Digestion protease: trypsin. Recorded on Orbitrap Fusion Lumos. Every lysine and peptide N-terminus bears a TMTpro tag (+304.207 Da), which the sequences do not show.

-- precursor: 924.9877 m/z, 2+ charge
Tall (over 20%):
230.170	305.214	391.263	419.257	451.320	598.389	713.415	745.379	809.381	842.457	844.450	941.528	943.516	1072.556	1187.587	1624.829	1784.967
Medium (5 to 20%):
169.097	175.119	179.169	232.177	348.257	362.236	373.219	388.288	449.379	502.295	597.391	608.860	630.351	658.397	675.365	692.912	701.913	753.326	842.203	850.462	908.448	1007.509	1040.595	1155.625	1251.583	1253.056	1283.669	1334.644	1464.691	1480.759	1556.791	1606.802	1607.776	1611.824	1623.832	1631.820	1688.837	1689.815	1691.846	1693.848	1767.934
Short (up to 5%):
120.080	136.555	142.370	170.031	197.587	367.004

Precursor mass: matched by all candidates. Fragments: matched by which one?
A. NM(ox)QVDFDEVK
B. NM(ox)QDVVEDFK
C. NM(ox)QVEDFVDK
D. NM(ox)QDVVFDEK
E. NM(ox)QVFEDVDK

Candidate B.

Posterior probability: 0.99
Ions assigned: 120.080 [F immonium], 305.214 [whole tag], 391.263 [a_1], 419.257 [b_1], 451.320 [y_1], 502.295 [b_2-CH4SO], 598.389 [y_2], 630.351 [b_3-CH4SO], 713.415 [y_3], 745.379 [b_4-CH4SO], 809.381 [b_4], 842.457 [y_4], 844.450 [b_5-CH4SO], 908.448 [b_5], 941.528 [y_5], 943.516 [b_6-CH4SO], 1007.509 [b_6], 1040.595 [y_6], 1072.556 [b_7-CH4SO], 1155.625 [y_7], 1187.587 [b_8-CH4SO], 1251.583 [b_8], 1283.669 [y_8]